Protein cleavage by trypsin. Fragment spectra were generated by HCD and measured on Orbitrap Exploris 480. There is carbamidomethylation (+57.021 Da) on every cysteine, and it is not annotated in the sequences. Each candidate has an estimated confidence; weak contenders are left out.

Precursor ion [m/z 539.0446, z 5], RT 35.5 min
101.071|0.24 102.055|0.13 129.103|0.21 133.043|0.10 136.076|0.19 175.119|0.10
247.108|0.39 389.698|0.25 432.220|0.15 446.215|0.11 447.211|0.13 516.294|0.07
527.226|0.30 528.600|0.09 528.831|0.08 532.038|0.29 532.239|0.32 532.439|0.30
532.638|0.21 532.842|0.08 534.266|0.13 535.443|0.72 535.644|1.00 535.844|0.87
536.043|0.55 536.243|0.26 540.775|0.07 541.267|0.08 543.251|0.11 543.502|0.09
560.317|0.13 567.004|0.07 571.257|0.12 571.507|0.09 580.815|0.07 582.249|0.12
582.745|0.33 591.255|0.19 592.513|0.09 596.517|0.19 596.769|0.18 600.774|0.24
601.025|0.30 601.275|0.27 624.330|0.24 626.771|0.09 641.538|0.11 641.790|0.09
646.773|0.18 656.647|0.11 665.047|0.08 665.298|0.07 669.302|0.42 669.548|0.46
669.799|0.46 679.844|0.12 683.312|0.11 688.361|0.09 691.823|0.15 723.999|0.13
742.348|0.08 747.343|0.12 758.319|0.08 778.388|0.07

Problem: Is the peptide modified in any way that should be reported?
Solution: None to report.

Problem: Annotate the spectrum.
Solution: y1 at 175.119 | y3 at 432.220 | y4 at 560.317 | y6 at 778.388 | y6++ at 389.698 | y7++ at 447.211 | y8++ at 527.226 | y9++ at 591.255 | y15+++ at 656.647 | y17+++ at 723.999 | b11++ at 691.823 | y9-H2O++ at 582.249 | y9-NH3++ at 582.745 | y10-NH3++ at 646.773 | b10-NH3++ at 626.771 | b11-NH3++ at 683.312 | b12-NH3++ at 747.343 | a1 at 101.071 | prec-H2O^5 at 535.443 | prec-NH3^5 at 535.644 | imm. E at 102.055 | imm. C(cam) at 133.043 | imm. Y at 136.076 | prec-NH3^5 M+1 at 535.844 | prec-NH3^5 M+2 at 536.043 | prec-NH3^5 M+3 at 536.243

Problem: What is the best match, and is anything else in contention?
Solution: QYTESDKRTCLQQCDSMKQER, 0.99

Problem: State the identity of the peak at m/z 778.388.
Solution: That peak, m/z 778.388, is y6: the last 6 residues (SMKQER), charge 1+.